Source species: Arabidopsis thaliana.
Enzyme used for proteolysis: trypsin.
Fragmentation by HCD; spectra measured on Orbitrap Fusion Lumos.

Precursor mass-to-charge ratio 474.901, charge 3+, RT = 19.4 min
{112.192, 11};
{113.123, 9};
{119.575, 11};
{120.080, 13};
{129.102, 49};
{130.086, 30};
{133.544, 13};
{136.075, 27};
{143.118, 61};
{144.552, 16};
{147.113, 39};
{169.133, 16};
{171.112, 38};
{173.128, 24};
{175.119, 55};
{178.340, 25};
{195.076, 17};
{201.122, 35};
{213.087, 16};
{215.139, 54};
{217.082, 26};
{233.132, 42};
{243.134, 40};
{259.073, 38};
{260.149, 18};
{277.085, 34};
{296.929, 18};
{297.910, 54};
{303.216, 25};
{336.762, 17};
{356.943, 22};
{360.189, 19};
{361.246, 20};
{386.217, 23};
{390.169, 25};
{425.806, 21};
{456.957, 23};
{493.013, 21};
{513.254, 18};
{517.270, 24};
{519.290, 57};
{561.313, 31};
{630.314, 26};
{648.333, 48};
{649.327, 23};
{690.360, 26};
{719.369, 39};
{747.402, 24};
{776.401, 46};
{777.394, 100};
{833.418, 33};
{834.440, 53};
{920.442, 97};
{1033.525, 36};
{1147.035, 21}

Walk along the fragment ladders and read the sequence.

The precursor has m/z 474.901 and charge 3+, which gives a neutral mass of 1421.681 Da.

The y-ion series, read from the C-terminus, with a start of 19.018 (water plus a proton):
y1 147.113: +128.095 = K
y2 303.216: +156.103 = R
y4 519.290: +216.074 = maybe D + T, or E + S; order not shown
y5 648.333: +129.043 = E
y6 719.369: +71.036 = A
y7 833.418: +114.049 = N
y8 920.442: +87.024 = S
y9 1033.525: +113.083 = L/I
What remains between the final y ion and the whole peptide (MH+)? 389.16 = a gap, left open

Starting from a proton (1.007), the b series reads from the N-terminus:
b2 243.134: +242.127 = maybe E + L/I, or K + N; order not shown
b3 390.169: +147.035 = M(+15.99)

Partial sequence: (242.127 Da)M[Oxidation]LSNAE(216.074 Da)RK. L stands for leucine or isoleucine, which have the same mass.

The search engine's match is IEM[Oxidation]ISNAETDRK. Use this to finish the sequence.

242.127: IE, 242.127 by calculation
216.074: TD, 216.075 by calculation
The whole peptide comes to 1421.682 Da, against 1421.681 measured.

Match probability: 99%
Peak identities:
920.442	y8
519.290	y4
215.139	a2
129.102	y1-H2O
648.333	y5
243.134	b2
147.113	y1
719.369	y6
1033.525	y9
833.418	y7
130.086	y1-NH3
630.314	y5-H2O
303.216	y2
390.169	b3
517.270	y9++
360.189	y6++
260.149	y4++